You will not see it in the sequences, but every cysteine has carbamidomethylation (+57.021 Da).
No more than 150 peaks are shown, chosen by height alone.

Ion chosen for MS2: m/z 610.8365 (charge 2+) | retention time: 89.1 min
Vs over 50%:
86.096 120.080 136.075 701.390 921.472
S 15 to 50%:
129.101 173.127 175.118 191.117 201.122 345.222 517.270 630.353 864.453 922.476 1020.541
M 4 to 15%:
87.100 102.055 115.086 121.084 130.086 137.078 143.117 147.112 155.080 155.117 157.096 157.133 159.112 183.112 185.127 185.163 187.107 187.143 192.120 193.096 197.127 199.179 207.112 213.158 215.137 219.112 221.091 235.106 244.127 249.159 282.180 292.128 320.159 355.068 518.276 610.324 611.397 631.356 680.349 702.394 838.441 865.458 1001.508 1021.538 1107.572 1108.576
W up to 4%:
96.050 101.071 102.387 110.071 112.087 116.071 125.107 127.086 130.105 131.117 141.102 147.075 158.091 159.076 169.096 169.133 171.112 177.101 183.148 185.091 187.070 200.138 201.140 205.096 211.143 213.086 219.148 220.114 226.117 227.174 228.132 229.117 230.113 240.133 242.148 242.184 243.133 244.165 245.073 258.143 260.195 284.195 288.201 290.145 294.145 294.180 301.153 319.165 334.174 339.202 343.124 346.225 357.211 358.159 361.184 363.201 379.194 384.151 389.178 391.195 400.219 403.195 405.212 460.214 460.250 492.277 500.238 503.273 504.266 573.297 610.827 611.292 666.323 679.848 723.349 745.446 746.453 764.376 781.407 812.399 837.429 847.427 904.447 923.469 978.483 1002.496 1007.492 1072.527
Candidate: LSVGYALGN[+0.9840]GLR
Probability: 99%
Modifications: deamidation on N9
Elemental formula: C54H89N15O17
Monoisotopic mass: 1219.6561 Da
Bond coverage: 11 of 11
Residues the ladder does not order: none
Peak annotations:
| m/z | ion |
|---|---|
| 86.10 | immonium L/I |
| 87.10 | immonium L/I 13C |
| 112.09 | immonium R-NH3 |
| 129.10 | int. VG-CO |
| 130.11 | int. VG-CO 13C |
| 136.08 | immonium Y |
| 137.08 | immonium Y 13C |
| 143.12 | int. LG-CO |
| 157.10 | int. VG |
| 157.13 | int. AL-CO |
| 158.09 | y(1)-NH3 |
| 159.11 | int. SV-CO |
| 169.10 | int. SV-H2O |
| 171.11 | int. LG |
| 173.13 | a(2) |
| 175.12 | y(1) |
| 183.11 | b(2)-H2O |
| 185.13 | int. AL |
| 187.11 | int. SV |
| 193.10 | int. GY-CO |
| 201.12 | b(2) |
| 207.11 | int. YA-CO |
| 221.09 | int. GY |
| 226.12 | int. SVG-H2O |
| 235.11 | int. YA |
| 242.15 | int. ALG |
| 244.13 | int. SVG |
| 282.18 | b(3)-H2O |
| 288.20 | y(2) |
| 292.13 | int. GYA |
| 320.16 | int. VGY |
| 339.20 | b(4)-H2O |
| 345.22 | y(3) |
| 346.23 | y(3) 13C |
| 357.21 | b(4) |
| 391.20 | int. VGYA |
| 405.21 | int. GYAL |
| 460.25 | y(4) |
| 500.24 | y(5)-NH3 |
| 517.27 | y(5) |
| 518.28 | y(5) 13C |
| 573.30 | b(6)-H2O |
| 610.83 | parent^2 |
| 630.35 | y(6) |
| 631.36 | y(6) 13C |
| 701.39 | y(7) |
| 702.39 | y(7) 13C |
| 847.43 | y(8)-NH3 |
| 864.45 | y(8) |
| 865.46 | y(8) 13C |
| 904.45 | y(9)-NH3 |
| 921.47 | y(9) |
| 922.48 | y(9) 13C |
| 1020.54 | y(10) |
| 1021.54 | y(10) 13C |
| 1107.57 | y(11) |
| 1108.58 | y(11) 13C |

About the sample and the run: The protease here was trypsin. Measured on Q Exactive Plus (HCD).